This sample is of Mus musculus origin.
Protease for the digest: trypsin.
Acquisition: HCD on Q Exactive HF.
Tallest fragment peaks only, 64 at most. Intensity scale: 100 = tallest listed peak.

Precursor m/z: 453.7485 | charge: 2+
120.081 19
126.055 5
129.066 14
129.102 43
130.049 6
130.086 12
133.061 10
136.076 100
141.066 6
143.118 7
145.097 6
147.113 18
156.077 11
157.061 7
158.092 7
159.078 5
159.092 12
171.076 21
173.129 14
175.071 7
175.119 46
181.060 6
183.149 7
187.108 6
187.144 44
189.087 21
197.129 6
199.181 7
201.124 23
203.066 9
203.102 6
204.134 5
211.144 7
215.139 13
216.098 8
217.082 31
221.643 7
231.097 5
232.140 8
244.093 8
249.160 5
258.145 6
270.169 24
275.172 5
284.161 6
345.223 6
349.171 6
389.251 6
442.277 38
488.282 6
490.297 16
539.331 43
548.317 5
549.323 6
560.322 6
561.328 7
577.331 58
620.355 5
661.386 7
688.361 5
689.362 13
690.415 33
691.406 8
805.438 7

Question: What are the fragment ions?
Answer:
ion	m/z
y1-NH3	158.092
y1	175.119
a2	189.087
b2	217.082
y3	389.251
y4	490.297
y5	577.331
y6	690.415
y7	805.438

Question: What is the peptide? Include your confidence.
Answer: TDISTLTR (prob. 99%)

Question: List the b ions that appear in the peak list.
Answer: b2.

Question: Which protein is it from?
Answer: Fructose-1,6-bisphosphatase 1 (Fbp1, Q9QXD6), residues 9 to 16.

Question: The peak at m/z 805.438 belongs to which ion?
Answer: m/z: 805.438 | Ion: y7 | Description: the last 7 residues (DISTLTR), charge 1+